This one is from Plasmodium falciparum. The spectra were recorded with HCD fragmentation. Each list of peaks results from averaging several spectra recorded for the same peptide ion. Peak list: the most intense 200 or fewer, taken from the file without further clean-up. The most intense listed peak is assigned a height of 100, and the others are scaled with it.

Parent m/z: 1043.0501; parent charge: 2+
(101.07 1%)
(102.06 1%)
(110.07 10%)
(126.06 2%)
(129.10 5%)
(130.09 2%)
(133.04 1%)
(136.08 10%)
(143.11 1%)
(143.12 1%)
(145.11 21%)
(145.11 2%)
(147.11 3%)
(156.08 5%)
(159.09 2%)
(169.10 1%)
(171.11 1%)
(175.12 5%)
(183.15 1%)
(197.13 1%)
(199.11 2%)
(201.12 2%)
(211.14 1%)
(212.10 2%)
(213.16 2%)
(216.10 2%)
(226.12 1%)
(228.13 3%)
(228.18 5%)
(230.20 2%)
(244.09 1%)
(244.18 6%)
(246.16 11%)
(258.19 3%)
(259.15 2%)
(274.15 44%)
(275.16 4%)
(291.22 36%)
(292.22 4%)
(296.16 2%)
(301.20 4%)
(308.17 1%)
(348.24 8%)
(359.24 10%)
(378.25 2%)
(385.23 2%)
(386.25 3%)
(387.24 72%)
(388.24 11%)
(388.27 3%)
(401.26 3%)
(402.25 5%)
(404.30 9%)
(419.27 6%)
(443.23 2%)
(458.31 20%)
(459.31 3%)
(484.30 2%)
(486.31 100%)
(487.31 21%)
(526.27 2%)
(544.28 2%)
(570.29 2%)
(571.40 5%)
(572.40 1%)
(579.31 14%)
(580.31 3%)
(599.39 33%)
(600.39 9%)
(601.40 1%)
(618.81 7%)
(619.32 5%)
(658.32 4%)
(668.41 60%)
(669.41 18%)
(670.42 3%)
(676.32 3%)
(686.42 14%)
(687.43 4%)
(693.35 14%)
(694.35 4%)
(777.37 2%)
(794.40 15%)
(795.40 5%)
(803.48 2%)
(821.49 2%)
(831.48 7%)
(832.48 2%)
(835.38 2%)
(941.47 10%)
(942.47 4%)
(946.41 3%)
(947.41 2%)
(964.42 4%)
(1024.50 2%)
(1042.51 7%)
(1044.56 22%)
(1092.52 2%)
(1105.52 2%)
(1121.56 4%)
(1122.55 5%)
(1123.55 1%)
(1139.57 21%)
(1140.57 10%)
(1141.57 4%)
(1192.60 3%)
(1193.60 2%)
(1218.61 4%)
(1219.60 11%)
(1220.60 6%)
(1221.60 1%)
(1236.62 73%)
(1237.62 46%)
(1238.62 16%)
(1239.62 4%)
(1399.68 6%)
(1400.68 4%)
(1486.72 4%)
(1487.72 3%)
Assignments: y1 +K[+144.1021] = 291.22, y2 +Q = 419.27, y3 +C[+57.0215] = 579.31, y4 +N = 693.35, y5 +T = 794.40, y6 +F = 941.47, y8 +PT = 1139.57, y8 2+ = 570.29, y9 +P = 1236.62, y9 2+ = 618.81, y10 +Y = 1399.68, y11 +S = 1486.72, b1 +[+144.1021]-E = 274.15, b2 +I = 387.24, b3 +V = 486.31, b4 +L = 599.39, b5 +S = 686.42, y2-H2O = 401.26, y2-NH3 = 402.25, y4-NH3 = 676.32, y5-NH3 = 777.37, y7-H2O = 1024.50, y8-H2O = 1121.56, y8-NH3 = 1122.55, y9-H2O = 1218.61, y9-NH3 = 1219.60, b5-H2O = 668.41, b6-H2O = 831.48, a1 = 246.16, a2 = 359.24, a3 = 458.31, a4 = 571.40, int PT-CO = 171.11, int PT = 199.11, int LS = 201.12, int IV = 213.16, int TN = 216.10, int PPT = 296.16, int PPTF = 443.23, int PPTFT = 544.28, int PPTFTN = 658.32, immonium Q = 101.07, immonium E = 102.06, immonium C(cam) = 133.04, immonium Y = 136.08, tag ion = 145.11, b1 isotope = 275.16, y1 isotope = 292.22, b2 isotope = 388.24, a3 isotope = 459.31, b3 isotope = 487.31, a4 isotope = 572.40, y3 isotope = 580.31, b4 isotope = 600.39, b4 2nd isotope = 601.40, y9 2+ isotope = 619.32, b5-H2O isotope = 669.41, b5-H2O 2nd isotope = 670.42, b5 isotope = 687.43, y4 isotope = 694.35, y5 isotope = 795.40, b6-H2O isotope = 832.48, y6 isotope = 942.47, y8-NH3 isotope = 1123.55, y8 isotope = 1140.57, y8 2nd isotope = 1141.57, y9-NH3 isotope = 1220.60, y9-NH3 2nd isotope = 1221.60, y9 isotope = 1237.62, y9 2nd isotope = 1238.62, y9 3rd isotope = 1239.62, y10 isotope = 1400.68, y11 isotope = 1487.72
Best hit: [+144.1021]-EIVLSYPPTFTNC[+57.0215]QK[+144.1021] 99%
Elemental formula: C89[13C]6H149N21[15N]2O27S | Backbone bonds with an ion: 13 of 14 | Order not fixed by the main ion series: P8-T9